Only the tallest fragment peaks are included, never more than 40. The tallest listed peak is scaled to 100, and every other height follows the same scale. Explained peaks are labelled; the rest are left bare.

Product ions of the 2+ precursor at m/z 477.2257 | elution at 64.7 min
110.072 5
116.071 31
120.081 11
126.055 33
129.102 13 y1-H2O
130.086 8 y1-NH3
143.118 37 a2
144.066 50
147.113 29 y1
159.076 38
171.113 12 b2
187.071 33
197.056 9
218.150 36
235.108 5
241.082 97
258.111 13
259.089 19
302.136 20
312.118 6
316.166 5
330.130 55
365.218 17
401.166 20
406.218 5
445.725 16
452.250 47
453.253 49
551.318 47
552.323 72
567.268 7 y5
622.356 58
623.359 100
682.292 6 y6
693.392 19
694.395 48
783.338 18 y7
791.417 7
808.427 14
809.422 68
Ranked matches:
- GLTDLSAC[+45.9877]K (confidence 0.90)
Formula: C38H68N10O14S2 | Precursor error: +1.1 ppm | Bonds covered: 4 of 8 | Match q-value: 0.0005

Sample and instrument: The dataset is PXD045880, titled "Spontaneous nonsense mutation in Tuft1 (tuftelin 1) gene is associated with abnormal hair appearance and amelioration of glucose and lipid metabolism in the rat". Biological source: Rattus norvegicus. The study asks how a spontaneous nonsense mutation in the Tuft1 gene, found in the BXH6 recombinant inbred rat strain, affects glucose and lipid metabolism. Liver proteomes of four wild-type and four Tuft1 mutant BXH6 rats were compared by label-free DDA proteomics. Sample conditions: strain: BXH6 recombinant inbred; material: liver; genotype: Tuft1 nonsense mutant. Proteolytic enzyme: trypsin. Acquisition details: instrument Orbitrap Exploris 480, fragmentation HCD.